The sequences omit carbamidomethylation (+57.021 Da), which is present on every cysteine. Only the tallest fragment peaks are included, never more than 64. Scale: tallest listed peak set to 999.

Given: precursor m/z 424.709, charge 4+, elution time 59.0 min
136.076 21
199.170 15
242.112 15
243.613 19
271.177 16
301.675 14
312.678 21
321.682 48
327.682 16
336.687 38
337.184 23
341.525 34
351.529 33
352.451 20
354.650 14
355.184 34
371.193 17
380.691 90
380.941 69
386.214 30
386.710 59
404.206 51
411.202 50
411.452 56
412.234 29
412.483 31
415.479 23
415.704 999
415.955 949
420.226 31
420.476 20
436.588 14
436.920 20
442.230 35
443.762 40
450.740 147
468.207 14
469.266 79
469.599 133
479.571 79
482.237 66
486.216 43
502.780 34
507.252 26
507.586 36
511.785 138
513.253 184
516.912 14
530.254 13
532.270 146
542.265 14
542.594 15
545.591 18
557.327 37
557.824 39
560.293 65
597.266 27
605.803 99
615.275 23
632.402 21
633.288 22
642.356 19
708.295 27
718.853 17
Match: ASTPEFYQVCHTKK
Match confidence: high
Modified residues: only the fixed ones
Explained intensity: 22%
Bond coverage: 7 of 13
Observed mass: 1694.807 Da
Residues whose order the peaks leave open: P4-E5, V9-K14
Interpreted peaks:
- imm. Y, 136.076
- b_3-18, 242.112
- y_8(3+), 355.184
- y_6(2+), 386.710
- y_9(3+), 404.206
- y_7-17(2+), 442.230
- y_7(2+), 450.740
- b_5-18, 468.207
- y_11(3+), 479.571
- b_5, 486.216
- y_12(3+), 513.253
- y_8(2+), 532.270
- y_13(3+), 542.265
- y_9(2+), 605.803
- b_6-18, 615.275
- b_6, 633.288
- y_11(2+), 718.853

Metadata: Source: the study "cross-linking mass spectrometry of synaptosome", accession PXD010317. The origin of the sample is Mus musculus. Recorded for this sample: run type: fraction series; strain: C57BL/6; material: hippocampus; extract: synaptosome fraction; treatment: DSSO cross-linking; fraction: SCX fraction 19. The digestion used trypsin. The fragmentation method was CID, and the measurements were made on LTQ Orbitrap Elite.